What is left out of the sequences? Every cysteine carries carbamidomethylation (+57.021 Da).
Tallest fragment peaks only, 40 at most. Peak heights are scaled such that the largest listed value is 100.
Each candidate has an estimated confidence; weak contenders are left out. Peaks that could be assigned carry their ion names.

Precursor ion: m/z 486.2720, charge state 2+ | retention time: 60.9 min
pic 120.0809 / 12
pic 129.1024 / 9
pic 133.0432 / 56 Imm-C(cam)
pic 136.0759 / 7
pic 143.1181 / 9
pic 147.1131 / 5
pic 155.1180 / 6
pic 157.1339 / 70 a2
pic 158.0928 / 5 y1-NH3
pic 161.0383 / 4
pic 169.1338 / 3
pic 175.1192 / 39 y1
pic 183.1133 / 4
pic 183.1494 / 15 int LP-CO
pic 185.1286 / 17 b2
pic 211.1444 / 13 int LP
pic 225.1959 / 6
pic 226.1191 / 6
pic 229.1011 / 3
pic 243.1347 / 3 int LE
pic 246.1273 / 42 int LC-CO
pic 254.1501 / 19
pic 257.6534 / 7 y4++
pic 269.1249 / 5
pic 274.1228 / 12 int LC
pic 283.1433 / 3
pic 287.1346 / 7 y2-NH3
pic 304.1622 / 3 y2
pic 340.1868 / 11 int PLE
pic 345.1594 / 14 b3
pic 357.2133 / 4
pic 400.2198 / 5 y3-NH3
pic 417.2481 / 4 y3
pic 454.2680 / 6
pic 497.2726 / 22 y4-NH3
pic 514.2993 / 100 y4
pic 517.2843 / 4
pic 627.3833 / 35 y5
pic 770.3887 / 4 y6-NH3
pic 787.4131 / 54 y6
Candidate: ALCLPLER, 0.99
Mods: only the fixed ones
Chemical formula: C42H74N12O12S
Calculated mass: 970.5270 Da
Precursor mass error: +2.5 ppm
Cleavages seen: 6 of 7
Neutral mass: 970.529 Da
Order not shown by the fragments: A1-L2

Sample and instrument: Enzymatic digestion was performed using trypsin. These are HCD spectra acquired on Q Exactive.